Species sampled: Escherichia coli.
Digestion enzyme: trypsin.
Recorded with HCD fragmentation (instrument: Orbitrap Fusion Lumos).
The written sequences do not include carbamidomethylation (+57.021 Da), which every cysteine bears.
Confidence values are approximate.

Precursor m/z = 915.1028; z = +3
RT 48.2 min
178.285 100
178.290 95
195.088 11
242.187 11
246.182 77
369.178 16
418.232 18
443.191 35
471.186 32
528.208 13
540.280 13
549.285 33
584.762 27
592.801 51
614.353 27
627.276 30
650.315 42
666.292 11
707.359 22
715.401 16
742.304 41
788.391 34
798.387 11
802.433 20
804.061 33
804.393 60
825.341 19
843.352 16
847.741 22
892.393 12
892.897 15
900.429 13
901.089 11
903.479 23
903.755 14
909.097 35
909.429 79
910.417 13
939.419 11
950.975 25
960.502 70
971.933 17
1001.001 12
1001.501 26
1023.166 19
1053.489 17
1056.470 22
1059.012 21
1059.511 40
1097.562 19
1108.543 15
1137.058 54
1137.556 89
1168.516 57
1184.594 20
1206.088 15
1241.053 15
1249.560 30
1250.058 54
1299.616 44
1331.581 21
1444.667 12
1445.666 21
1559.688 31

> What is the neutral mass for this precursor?
Multiplying (m/z − 1.00728) by 3 gives a neutral mass of 2742.287 Da.

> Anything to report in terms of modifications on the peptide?
Yes, modified as follows: deamidation on N14.

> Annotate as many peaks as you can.
246.182 -> y2 +VK, 418.232 -> y4 +GD, 614.353 -> y6 +PV, 715.401 -> y7 +T, 802.433 -> y8 +S, 903.479 -> y9 +T, 960.502 -> y10 +G, 1097.562 -> y11 +H, 549.285 -> y11 2+, 1184.594 -> y12 +S, 592.801 -> y12 2+, 1299.616 -> y13 +N(+0.98), 650.315 -> y13 2+, 788.391 -> y15 2+ +YL, 950.975 -> y18 2+ +PID, 1001.501 -> y19 2+ +T, 1059.012 -> y20 2+ +D, 1108.543 -> y21 2+ +V, 1137.058 -> y22 2+ +G, 804.061 -> y23 3+ +H, 847.741 -> y24 3+ +M, 471.186 -> b4, 528.208 -> b5 +G, 627.276 -> b6 +V, 742.304 -> b7 +D, 843.352 -> b8 +T, 1053.489 -> b10 +PI, 1168.516 -> b11 +D, 584.762 -> b11 2+, 1331.581 -> b12 +Y, 666.292 -> b12 2+, 1444.667 -> b13 +L, 1559.688 -> b14 +N(+0.98), 892.393 -> b16 2+ +SH, 1249.560 -> b24 2+, 540.280 -> y11-H2O 2+, 825.341 -> b8-H2O, 1056.470 -> b20-H2O 2+, 1241.053 -> b24-NH3 2+, 443.191 -> a4, 909.097 -> precursor-H2O 3+, 909.429 -> precursor-NH3 3+, 195.088 -> internal HG, 369.178 -> internal PVGD, 804.393 -> y23 3+ iso1, 892.897 -> b16 2+ iso1, 1059.511 -> y20 2+ iso1, 1137.556 -> y22 2+ iso1, 1250.058 -> b24 2+ iso1

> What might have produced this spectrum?
  MAMHGVDTPIDYLN(+0.98)SHGTSTPVGDVK: high, 99%